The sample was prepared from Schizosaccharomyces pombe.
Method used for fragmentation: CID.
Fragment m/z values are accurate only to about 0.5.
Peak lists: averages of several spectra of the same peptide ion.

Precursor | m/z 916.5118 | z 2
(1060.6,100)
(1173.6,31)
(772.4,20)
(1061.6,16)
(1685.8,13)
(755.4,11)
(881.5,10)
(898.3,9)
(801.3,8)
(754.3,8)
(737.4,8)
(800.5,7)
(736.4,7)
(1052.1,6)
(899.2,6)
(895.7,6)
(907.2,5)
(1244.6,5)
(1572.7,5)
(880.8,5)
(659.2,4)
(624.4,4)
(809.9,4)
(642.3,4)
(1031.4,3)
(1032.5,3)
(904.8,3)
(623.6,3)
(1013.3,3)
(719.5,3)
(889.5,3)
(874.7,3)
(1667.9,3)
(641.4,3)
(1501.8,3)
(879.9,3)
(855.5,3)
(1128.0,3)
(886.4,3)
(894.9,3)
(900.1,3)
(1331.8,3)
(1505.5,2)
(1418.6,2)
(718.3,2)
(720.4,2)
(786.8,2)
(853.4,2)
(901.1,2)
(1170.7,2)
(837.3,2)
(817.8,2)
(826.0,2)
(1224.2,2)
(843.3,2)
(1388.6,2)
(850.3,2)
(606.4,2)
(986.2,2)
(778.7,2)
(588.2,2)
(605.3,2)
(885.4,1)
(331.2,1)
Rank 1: NVLSSSALPYDQLLAIK
Reliability: 99%
Alternatives: nothing close
Modified residues: none
Elemental formula: C83H138N20O26
From protein: Uncharacterized protein C4G9.04c (SPAC4G9.04c, Q10237)
Order not fixed by the main ion series: N1-V2, L3-S4, P9-Y10, D11-L13
Peaks accounted for: 331.2 y3, 588.2 b6, 642.3 b7-NH3, 659.2 b7, 754.3 b8-H2O, 755.4 b8-NH3, 772.4 b8, 800.5 y7, 801.3 y15-H2O 2+ or y15-NH3 2+, 809.9 y15 2+, 1060.6 y9, 1061.6 y9 M+1, 1173.6 y10, 1244.6 y11, 1331.8 y12, 1388.6 b13, 1418.6 y13, 1501.8 b14, 1572.7 b15, 1667.9 b16-H2O, 1685.8 b16